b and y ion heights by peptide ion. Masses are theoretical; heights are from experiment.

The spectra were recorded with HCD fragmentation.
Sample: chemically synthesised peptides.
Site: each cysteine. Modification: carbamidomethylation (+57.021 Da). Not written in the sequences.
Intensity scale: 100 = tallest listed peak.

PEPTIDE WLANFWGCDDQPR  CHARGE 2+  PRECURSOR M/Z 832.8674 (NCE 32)
175.119	5	y1
272.172	100	y2
300.171	38	b2
371.208	14	b3
400.230	38	y3
485.251	5	b4
515.257	20	y4
517.211	2	y8(2+)
630.284	8	y5
632.319	8	b5
790.315	13	y6
818.398	1	b6
847.336	92	y7
1033.416	78	y8
1180.484	29	y9
1294.527	31	y10
1365.564	58	y11
1478.648	6	y12
1490.616	1	b12

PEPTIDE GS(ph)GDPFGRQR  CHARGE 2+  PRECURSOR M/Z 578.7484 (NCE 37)
175.119	4	y1
303.178	1	y2
332.188	1	y5(2+)
380.714	100	y6(2+)
516.300	1	y4
663.369	1	y5
760.421	1	y6

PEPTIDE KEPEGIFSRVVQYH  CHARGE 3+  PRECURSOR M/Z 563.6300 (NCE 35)
156.077	100	y1
258.145	6	b2
319.140	12	y2
447.199	3	y3
518.272	2	y8(2+)
546.267	2	y4
603.325	8	y10(2+)
621.846	2	b11(2+)
667.846	6	y11(2+)
685.875	2	b12(2+)
716.373	29	y12(2+)
780.894	2	y13(2+)
888.469	4	y7
1035.537	6	y8
1205.643	3	y10
1334.685	2	y11

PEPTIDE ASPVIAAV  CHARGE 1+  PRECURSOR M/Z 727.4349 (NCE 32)
159.076	2	b2
189.123	15	y2
256.129	23	b3
260.160	4	y3
355.198	100	b4
373.245	7	y4
468.282	50	b5
539.319	39	b6
569.366	17	y6
610.356	14	b7

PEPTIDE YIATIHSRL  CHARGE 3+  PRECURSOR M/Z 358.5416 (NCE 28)
132.102	5	y1
256.651	58	y4(2+)
277.155	4	b2
288.203	3	y2
313.193	27	y5(2+)
363.716	27	y6(2+)
375.235	40	y3
399.235	49	y7(2+)
455.777	9	y8(2+)
512.294	100	y4
625.378	38	y5
726.426	31	y6
797.463	16	y7

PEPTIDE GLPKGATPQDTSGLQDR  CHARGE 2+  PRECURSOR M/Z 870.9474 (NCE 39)
171.113	5	b2
175.119	48	y1
290.146	4	y2
418.204	6	y3
453.282	4	b5
524.319	5	b6
531.289	3	y4
558.768	4	y10(2+)
588.310	9	y5
625.367	3	b7
675.342	11	y6
737.368	5	y14(2+)
776.390	70	y7
785.895	4	y15(2+)
891.417	17	y8
1019.475	8	y9
1116.528	100	y10
1217.576	15	y11
1288.613	10	y12
1345.634	47	y13
1473.729	6	y14
1570.782	4	y15

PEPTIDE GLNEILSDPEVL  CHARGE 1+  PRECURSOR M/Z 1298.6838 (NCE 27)
171.113	1	b2
231.170	3	y2
285.156	8	b3
414.198	59	b4
457.266	73	y4
527.282	100	b5
572.293	15	y5
640.366	78	b6
659.325	10	y6
727.398	29	b7
772.409	28	y7
842.425	67	b8
885.493	9	y8
939.478	3	b9
1068.521	19	b10
1128.578	2	y10
1167.589	53	b11

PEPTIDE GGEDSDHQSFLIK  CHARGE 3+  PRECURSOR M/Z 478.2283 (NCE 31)
115.050	42	b2
147.113	51	y1
244.093	7	b3
260.197	29	y2
359.120	2	b4
373.281	12	y3
436.753	29	y7(2+)
494.267	12	y8(2+)
520.349	7	y4
537.783	38	y9(2+)
595.296	100	y10(2+)
607.381	17	y5
659.817	21	y11(2+)
688.328	5	y12(2+)
735.440	16	y6
872.499	6	y7
987.526	2	y8

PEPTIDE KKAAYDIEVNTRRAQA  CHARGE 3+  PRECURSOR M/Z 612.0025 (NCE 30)
129.102	30	b2(2+)
257.197	8	b2
328.234	2	b3
399.271	2	b4
445.252	2	y4
458.260	8	y8(2+)
579.323	15	y10(2+)
636.836	6	y11(2+)
677.362	2	b6
718.368	12	y12(2+)
753.887	27	y13(2+)
789.405	100	y14(2+)
853.453	50	y15(2+)

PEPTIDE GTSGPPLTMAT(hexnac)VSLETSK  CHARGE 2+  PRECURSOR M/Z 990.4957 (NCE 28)
234.145	20	y2
303.130	13	b4
335.193	59	y3
400.183	22	b5
464.235	48	y4
577.319	13	y5
610.320	74	b7
664.351	86	y6
711.367	18	b8
763.420	40	y7
839.434	96	y14(2+)
1067.547	100	y8
1138.584	19	y9
1370.672	20	y11
1580.809	23	y13

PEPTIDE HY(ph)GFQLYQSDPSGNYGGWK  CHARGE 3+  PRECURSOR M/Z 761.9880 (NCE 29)
147.113	4	y1
357.126	10	b5(2+)
381.096	5	b2
390.214	3	y3
413.668	10	b6(2+)
438.117	1	b3
447.235	9	y4
483.227	44	y9(2+)
495.199	5	b7(2+)
540.741	4	y10(2+)
559.229	3	b8(2+)
585.186	7	b4
602.745	3	b9(2+)
610.298	6	y5
713.244	50	b5
724.341	3	y6
781.363	11	y7
826.328	99	b6
868.395	15	y8
965.448	100	y9
989.392	38	b7
1080.474	14	y10
1117.450	7	b8
1167.506	29	y11
1295.565	7	y12
1319.509	14	b10
1458.628	3	y13